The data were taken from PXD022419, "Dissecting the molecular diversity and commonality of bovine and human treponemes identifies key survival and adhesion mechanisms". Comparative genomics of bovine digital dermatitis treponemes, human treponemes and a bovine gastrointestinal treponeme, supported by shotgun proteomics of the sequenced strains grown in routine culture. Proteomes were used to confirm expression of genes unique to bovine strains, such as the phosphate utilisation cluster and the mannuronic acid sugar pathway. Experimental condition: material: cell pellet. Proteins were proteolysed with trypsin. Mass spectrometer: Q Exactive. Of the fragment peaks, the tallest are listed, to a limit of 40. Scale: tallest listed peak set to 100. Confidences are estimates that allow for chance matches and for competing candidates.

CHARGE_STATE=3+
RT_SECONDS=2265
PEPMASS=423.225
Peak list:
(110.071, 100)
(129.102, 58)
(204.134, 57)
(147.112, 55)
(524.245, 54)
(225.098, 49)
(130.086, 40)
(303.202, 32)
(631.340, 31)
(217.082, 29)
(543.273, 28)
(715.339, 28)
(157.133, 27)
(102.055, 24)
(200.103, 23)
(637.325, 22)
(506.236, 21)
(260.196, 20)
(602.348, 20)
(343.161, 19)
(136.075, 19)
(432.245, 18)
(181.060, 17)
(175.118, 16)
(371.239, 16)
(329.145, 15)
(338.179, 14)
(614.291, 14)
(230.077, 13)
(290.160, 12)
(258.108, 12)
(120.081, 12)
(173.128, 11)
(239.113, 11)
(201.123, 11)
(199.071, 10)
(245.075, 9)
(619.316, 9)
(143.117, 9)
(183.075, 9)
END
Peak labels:
mz,ion
102.055,E immonium
110.071,H immonium
129.102,y1-H2O
130.086,y1-NH3
147.112,y1
173.128,int SI-CO
200.103,int AQ
201.123,int SI
204.134,y2
225.098,b2
258.108,int QE
303.202,y3
329.145,int AQE
338.179,b3
432.245,y4
506.236,b5-H2O
524.245,b5
543.273,y5-NH3
619.316,b6-H2O
631.340,y6
637.325,b6
Putative IDs:
#1 HSIEGLAQEVGK | 99%
Calculated mass: 1266.6568 Da; Bond coverage: 8 of 11; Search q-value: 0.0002; Source protein: Methyl-accepting chemotaxis protein (HMPREF9195_00648, A0AA87THF8); Measured neutral mass: 1266.653 Da; Order not fixed by the main ion series: H1-S2, E4-G5, A7-Q8